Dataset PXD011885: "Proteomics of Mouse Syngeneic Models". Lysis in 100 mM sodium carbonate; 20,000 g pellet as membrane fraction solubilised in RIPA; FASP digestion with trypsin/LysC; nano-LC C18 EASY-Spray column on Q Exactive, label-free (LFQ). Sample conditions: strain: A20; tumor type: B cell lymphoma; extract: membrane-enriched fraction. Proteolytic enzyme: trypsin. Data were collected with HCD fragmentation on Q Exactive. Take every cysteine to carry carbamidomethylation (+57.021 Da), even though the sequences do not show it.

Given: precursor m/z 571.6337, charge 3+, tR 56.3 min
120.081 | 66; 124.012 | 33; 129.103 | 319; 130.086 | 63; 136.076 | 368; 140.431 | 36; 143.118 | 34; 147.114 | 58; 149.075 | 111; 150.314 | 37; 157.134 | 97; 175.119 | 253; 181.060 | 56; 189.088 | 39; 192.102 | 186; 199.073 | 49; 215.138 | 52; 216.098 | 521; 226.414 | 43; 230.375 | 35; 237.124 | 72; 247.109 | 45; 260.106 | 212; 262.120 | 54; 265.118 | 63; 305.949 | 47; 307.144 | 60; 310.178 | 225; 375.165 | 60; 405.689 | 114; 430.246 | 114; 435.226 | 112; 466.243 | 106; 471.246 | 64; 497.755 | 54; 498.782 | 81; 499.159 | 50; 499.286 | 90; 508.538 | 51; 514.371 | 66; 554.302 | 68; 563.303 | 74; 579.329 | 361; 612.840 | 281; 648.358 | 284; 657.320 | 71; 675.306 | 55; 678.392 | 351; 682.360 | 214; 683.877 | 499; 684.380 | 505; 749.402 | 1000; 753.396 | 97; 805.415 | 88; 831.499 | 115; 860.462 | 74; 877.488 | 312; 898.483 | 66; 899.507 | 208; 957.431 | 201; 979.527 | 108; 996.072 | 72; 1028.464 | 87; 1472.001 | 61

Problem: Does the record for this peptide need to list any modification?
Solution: No.

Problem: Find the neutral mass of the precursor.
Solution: Applying (m/z − 1.00728) × 3 yields 1711.879 Da.

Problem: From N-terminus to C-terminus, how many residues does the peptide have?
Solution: Number of residues: 15.

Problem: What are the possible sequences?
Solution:
* SQMAAVEPERTPLQR	near certain, 99%

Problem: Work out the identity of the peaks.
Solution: 175.12 = y1, 199.07 = b2-NH3, 216.10 = b2, 498.78 = y8^2+, 499.29 = y8^2+ iso1, 554.30 = y9-H2O^2+, 563.30 = y9^2+, 612.84 = y10^2+, 648.36 = y11^2+, 683.88 = y12^2+, 684.38 = y12^2+ iso1, 749.40 = y13^2+, 899.51 = y7, 979.53 = y8-NH3

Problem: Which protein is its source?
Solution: Sarcoplasmic/endoplasmic reticulum calcium ATPase 3 (Atp2a3, Q64518), residues 237 to 251.

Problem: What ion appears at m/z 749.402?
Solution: The signal at m/z 749.402 corresponds to y13^2+, namely the last 13 residues (MAAVEPERTPLQR), charge 2+.